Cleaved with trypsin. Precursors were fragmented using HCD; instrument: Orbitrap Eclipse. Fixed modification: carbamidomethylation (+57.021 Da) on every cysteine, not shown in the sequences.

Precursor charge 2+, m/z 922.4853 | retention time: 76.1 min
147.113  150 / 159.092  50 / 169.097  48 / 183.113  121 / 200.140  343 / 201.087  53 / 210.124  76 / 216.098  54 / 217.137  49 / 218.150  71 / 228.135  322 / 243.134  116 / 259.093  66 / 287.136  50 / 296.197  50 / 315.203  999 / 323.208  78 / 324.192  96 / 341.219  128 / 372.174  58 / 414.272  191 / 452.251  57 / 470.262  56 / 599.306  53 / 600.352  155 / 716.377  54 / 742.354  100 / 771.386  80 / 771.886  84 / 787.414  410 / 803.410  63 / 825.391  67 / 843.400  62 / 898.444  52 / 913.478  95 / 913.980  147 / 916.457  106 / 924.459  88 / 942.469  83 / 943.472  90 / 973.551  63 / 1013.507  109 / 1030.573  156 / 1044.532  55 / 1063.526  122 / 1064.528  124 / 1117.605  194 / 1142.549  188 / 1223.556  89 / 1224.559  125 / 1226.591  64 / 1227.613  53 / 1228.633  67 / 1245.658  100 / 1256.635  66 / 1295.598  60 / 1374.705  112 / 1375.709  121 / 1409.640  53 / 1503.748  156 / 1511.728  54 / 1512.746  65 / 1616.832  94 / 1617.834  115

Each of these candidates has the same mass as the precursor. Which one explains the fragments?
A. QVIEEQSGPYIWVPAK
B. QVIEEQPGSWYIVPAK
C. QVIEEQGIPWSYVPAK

Candidate A: QVIEEQSGPYIWVPAK. Totals of matched b and y ions: 16 for A, 13 for B and 13 for C.

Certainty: 0.99
Labelled peaks: y(1) = 147.11, immonium W = 159.09, internal PA = 169.10, a(2) = 200.14, b(2)-H2O = 210.12, internal QS = 216.10, y(2) = 218.15, b(2) = 228.14, internal IE = 243.13, internal EE = 259.09, y(3) = 315.20, b(3)-H2O = 323.21, b(3)-NH3 = 324.19, b(3) = 341.22, internal IEE = 372.17, y(4) = 414.27, b(4)-H2O = 452.25, b(4) = 470.26, b(5) = 599.31, y(5) = 600.35, precursor-H2O^2 = 913.48, precursor-NH3^2 = 913.98, y(8) = 973.55, y(9) = 1030.57, y(10) = 1117.61, y(11)-NH3 = 1228.63, y(11) = 1245.66, y(12) = 1374.71, y(12) M+1 = 1375.71, y(13) = 1503.75, b(13)-NH3 = 1512.75, y(14) = 1616.83, y(14) M+1 = 1617.83
Probable co-eluting peptide: AYHEQLTVAEITNACFEPANQMVK (3+), giving b(6) = 742.35, y(7) = 787.41, b(7) = 843.40, y(8) = 916.46, b(8) = 942.47, b(9) = 1013.51, y(9) = 1063.53, b(10) = 1142.55, y(10) = 1223.56